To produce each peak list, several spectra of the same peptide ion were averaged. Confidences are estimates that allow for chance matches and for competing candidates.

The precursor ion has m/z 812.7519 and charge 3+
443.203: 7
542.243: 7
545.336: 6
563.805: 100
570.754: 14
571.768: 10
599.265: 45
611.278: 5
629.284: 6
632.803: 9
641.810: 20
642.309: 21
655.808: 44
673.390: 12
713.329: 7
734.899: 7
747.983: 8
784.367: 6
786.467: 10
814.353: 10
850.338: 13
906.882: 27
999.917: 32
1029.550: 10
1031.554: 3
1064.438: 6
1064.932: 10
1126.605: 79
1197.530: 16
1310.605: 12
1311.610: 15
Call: RPELGC[Carbamidomethyl]AGGAGGGGLPGGELQTAVVR
Match probability: 90%
Alternative assignments: none in contention
Mods: carbamidomethylation on C6; Cleavages seen: 10 of 25; Order taken from the database: R1-C6, G8-G12, G17-E19, T22-R26
Annotated peaks:
m/z 542.243: b12++
m/z 545.336: y5+
m/z 563.805: y11++
m/z 570.754: b13++
m/z 599.265: b14++
m/z 655.808: b15++
m/z 673.390: y6+
m/z 713.329: b6+
m/z 784.367: b7+
m/z 786.467: y7+
m/z 1029.550: y10+
m/z 1126.605: y11+
m/z 1197.530: b14+
m/z 1310.605: b15+
m/z 1311.610: b15+ M+1

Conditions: The biological source of the sample is Zea mays. Fragmentation | CID.